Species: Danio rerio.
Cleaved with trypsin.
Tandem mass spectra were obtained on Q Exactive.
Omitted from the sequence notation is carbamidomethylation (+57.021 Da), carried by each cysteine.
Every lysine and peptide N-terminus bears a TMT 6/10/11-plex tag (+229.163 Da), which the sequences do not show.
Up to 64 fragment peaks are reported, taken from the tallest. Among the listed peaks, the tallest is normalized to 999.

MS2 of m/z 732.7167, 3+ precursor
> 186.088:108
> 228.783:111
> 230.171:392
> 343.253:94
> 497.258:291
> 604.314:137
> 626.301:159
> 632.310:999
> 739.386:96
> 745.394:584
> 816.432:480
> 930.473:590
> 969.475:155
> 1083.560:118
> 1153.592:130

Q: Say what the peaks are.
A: 186.088 is AN internal, 230.171 is tag ion, 497.258 is y4, 604.314 is a4, 626.301 is y5, 632.310 is b4, 739.386 is y6, 745.394 is b5, 816.432 is b6, 930.473 is b7, 969.475 is y8, 1153.592 is y10

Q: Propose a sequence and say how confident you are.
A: SEGEIANIALETLEGHQR [near certain]

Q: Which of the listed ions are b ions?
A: b4, b5, b6 and b7.

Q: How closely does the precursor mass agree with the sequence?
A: The error is -4.7 ppm, given a calculated m/z of 732.7201.

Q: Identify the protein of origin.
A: Flotillin-1b isoform X1 (flot1b, A0AC58HF97), residues 92 to 109.